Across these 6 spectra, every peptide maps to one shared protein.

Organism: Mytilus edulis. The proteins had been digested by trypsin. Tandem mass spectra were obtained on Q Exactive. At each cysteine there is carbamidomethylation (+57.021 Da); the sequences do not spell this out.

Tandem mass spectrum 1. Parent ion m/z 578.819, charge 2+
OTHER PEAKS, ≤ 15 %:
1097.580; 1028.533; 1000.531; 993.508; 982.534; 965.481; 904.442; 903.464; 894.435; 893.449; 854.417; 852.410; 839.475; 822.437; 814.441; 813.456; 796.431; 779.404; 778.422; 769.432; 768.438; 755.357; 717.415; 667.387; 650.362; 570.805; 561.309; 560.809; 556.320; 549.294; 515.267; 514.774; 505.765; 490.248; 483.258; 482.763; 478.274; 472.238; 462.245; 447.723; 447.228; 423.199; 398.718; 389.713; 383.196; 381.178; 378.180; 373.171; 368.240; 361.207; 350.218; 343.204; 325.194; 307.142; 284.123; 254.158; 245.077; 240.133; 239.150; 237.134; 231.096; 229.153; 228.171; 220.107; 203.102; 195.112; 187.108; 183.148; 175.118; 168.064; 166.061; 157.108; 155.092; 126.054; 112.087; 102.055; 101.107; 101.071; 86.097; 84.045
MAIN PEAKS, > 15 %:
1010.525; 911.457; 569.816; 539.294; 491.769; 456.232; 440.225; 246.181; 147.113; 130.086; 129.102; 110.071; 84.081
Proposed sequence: RPADVKEDVK, 0.99
Annotation: 84.045 = immonium E-H2O, 84.081 = immonium K-NH3, 101.107 = immonium K, 102.055 = immonium E, 112.087 = immonium R-NH3, 129.102 = y1-H2O, 130.086 = y1-NH3, 147.113 = y1, 228.171 = y2-H2O, 229.153 = y2-NH3, 237.134 = b2-NH3, 245.077 = int. ED, 246.181 = y2, 254.158 = b2, 284.123 = int. PAD, 325.194 = b3, 361.207 = y3, 373.171 = int. KED, 389.713 = b7-H2O++, 398.718 = b7++, 423.199 = b4-NH3, 440.225 = b4, 447.228 = b8-H2O++, 447.723 = b8-NH3++, 456.232 = b8++, 472.238 = y4-H2O, 490.248 = y4, 491.769 = y9-H2O++, 505.765 = b9++, 539.294 = b5, 569.816 = p-H2O++, 650.362 = b6-NH3, 667.387 = b6, 717.415 = y6, 768.438 = a7, 778.422 = b7-H2O, 779.404 = b7-NH3, 796.431 = b7, 893.449 = b8-H2O, 894.435 = b8-NH3, 911.457 = b8, 982.534 = a9, 993.508 = b9-NH3, 1000.531 = y9, 1010.525 = b9

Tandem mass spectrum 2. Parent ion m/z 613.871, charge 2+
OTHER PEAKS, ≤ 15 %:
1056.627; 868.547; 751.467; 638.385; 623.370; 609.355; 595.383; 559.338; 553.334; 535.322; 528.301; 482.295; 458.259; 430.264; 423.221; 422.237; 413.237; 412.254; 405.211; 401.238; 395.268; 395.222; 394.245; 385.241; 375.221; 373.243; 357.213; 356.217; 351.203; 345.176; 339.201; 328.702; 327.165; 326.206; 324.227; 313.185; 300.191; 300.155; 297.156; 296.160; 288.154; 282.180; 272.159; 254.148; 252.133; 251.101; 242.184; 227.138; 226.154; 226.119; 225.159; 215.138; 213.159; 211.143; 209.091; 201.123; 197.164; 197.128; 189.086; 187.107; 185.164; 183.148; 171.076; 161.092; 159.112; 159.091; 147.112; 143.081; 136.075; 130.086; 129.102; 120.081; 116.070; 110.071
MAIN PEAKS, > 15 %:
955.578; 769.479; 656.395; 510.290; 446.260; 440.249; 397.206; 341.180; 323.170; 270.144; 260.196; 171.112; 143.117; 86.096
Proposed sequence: GLTSVIPIADIK, 0.99
Annotation: 86.096 = immonium L/I, 129.102 = y1-H2O, 130.086 = y1-NH3, 143.117 = a2, 147.112 = y1, 159.112 = int. SV-CO, 161.092 = int. TS-CO, 171.076 = int. TS-H2O, 171.112 = b2, 183.148 = int. IP-CO, 185.164 = int. VI-CO, 187.107 = int. SV, 189.086 = int. TS, 197.128 = int. LT-H2O, 211.143 = int. IP, 213.159 = int. VI, 215.138 = int. LT, 242.184 = y2-H2O, 254.148 = b3-H2O, 260.196 = y2, 270.144 = int. TSV-H2O, 272.159 = b3, 282.180 = int. PIA, 288.154 = int. TSV, 300.155 = int. IAD, 300.191 = int. SVI, 324.227 = int. IPI, 328.702 = y6++, 341.180 = b4-H2O, 357.213 = y3-H2O, 375.221 = y3, 385.241 = y7++, 397.206 = int. PIAD, 401.238 = int. LTSV, 413.237 = int. IADI, 430.264 = a5, 440.249 = b5-H2O, 446.260 = y4, 458.259 = b5, 510.290 = int. PIADI, 553.334 = b6-H2O, 559.338 = y5, 638.385 = y6-H2O, 656.395 = y6, 751.467 = y7-H2O, 769.479 = y7, 868.547 = y8, 955.578 = y9, 1056.627 = y10

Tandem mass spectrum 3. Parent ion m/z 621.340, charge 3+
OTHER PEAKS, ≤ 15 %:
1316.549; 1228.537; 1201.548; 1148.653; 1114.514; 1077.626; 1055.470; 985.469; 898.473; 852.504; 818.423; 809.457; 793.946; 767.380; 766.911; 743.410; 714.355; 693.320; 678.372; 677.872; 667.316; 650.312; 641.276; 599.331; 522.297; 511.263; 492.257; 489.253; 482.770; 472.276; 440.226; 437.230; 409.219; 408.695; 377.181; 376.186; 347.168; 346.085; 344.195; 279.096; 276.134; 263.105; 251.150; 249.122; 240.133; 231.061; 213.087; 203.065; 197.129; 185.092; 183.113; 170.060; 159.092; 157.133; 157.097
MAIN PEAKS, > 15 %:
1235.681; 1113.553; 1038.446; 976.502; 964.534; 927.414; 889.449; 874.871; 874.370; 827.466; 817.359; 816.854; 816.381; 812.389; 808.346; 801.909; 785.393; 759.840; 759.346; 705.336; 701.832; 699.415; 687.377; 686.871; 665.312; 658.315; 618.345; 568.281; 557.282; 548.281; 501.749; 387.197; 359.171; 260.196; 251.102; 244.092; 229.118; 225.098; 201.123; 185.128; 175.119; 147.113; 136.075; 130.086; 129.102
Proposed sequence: AGFTLHSAIHQARPDIK, 0.99
Annotation: 129.102 = y1-H2O, 130.086 = y1-NH3, 147.113 = y1, 260.196 = y2, 276.134 = b3, 359.171 = b4-H2O, 377.181 = b4, 409.219 = int. LHSA, 440.226 = int. ARPD, 472.276 = y4, 482.770 = y8++, 618.345 = y11++, 677.872 = y12-H2O++, 678.372 = y12-H2O++ 13C, 686.871 = y12++, 687.377 = y12++ 13C, 699.415 = y6, 714.355 = b7, 743.410 = y13++, 767.380 = b8-H2O, 785.393 = b8, 793.946 = y14++, 801.909 = b15++, 809.457 = y7-H2O, 827.466 = y7, 898.473 = b9, 964.534 = y8, 1148.653 = y10, 1235.681 = y11

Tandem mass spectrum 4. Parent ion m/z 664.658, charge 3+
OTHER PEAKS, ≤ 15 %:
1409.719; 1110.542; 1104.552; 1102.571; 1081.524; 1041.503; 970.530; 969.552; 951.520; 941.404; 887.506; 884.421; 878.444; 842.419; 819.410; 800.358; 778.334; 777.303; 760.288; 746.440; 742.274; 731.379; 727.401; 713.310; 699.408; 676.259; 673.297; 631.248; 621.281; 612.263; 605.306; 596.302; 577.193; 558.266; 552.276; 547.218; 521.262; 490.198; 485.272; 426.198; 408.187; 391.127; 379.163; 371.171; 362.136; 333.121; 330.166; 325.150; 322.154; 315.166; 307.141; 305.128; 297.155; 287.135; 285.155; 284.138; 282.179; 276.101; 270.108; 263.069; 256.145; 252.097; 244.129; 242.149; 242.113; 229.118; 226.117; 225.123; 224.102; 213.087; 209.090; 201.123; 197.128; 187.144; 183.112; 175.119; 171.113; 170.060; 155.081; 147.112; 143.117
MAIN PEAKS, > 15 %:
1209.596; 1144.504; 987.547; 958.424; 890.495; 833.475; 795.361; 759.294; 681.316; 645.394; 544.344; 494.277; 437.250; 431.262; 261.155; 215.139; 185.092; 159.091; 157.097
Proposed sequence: VDM(ox)QGETIDPGSTTLGINK, 0.99
Annotation: 147.112 = y1, 224.102 = int. PGS-H2O, 242.113 = int. PGS, 244.129 = y2-NH3, 261.155 = y2, 270.108 = int. DPG, 285.155 = int. GIN, 330.166 = int. TID, 333.121 = int. M(ox)QG, 362.136 = b3, 391.127 = int. DM(ox)Q, 426.198 = b4-CH4SO, 431.262 = y4, 485.272 = y10-H2O++, 490.198 = b4, 494.277 = y10++, 544.344 = y5, 547.218 = b5, 612.263 = b6-CH4SO, 645.394 = y6, 676.259 = b6, 713.310 = b7-CH4SO, 746.440 = y7, 759.294 = b7-H2O, 760.288 = b7-NH3, 777.303 = b7, 833.475 = y8, 890.495 = y9, 970.530 = y10-NH3, 987.547 = y10, 1102.571 = y11

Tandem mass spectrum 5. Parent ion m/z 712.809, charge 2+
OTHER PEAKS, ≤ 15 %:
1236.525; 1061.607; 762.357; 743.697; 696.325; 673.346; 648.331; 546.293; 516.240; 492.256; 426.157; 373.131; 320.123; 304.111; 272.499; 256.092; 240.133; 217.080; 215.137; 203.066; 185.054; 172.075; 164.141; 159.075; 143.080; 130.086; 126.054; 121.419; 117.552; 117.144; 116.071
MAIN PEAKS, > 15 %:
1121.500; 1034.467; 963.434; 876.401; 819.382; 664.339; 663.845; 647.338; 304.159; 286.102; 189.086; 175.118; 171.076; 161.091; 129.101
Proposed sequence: STDSASGGDTLEER, 0.99
Annotation: 159.075 = int. SA, 161.091 = a2, 171.076 = b2-H2O, 175.118 = y1, 185.054 = int. DS-H2O, 189.086 = b2, 203.066 = int. DS, 215.137 = int. TL, 217.080 = int. TD, 286.102 = b3-H2O, 304.111 = b3, 304.159 = y2, 373.131 = b4-H2O, 647.338 = y5, 762.357 = y6, 819.382 = y7, 876.401 = y8, 963.434 = y9, 1034.467 = y10, 1121.500 = y11, 1236.525 = y12

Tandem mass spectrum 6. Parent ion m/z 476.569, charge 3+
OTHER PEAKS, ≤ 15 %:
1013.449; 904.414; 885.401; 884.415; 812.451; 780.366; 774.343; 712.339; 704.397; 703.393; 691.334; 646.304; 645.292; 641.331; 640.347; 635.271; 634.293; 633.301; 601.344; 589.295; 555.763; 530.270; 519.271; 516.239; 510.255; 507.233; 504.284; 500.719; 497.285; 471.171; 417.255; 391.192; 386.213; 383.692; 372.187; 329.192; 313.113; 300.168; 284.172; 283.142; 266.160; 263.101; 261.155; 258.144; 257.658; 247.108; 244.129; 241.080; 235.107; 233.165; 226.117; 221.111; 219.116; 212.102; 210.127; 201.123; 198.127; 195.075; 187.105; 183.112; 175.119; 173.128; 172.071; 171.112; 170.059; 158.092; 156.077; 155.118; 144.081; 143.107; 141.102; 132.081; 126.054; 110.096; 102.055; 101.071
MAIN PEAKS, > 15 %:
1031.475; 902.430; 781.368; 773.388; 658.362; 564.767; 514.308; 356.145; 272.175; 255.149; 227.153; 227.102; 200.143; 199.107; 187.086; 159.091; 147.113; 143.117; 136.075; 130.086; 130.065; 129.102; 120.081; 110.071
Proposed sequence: WIPEEDGSPNRK, 0.98
Annotation: 102.055 = immonium E, 129.102 = y1-H2O, 130.086 = y1-NH3, 147.113 = y1, 159.091 = immonium W, 257.658 = y4++, 272.175 = a2, 300.168 = b2, 356.145 = int. PEE, 417.255 = y3, 471.171 = int. PEED, 497.285 = y4-NH3, 507.233 = y9-H2O++, 514.308 = y4, 516.239 = y9++, 555.763 = y10-H2O++, 564.767 = y10++, 601.344 = y5, 640.347 = y6-H2O, 641.331 = y6-NH3, 658.362 = y6, 773.388 = y7, 884.415 = y8-H2O, 885.401 = y8-NH3, 902.430 = y8, 1031.475 = y9

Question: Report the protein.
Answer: ADD (MEDL_12448, A0A8S3QPR8).

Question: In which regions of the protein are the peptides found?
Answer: RPADVKEDVK (33-42), GLTSVIPIADIK (106-117), VDMQGETIDPGSTTLGINK (186-204), AGFTLHSAIHQARPDIK (205-221), WIPEEDGSPNRK (455-466), STDSASGGDTLEER (688-701).

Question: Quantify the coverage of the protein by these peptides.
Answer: 84 out of 744 residues (11%).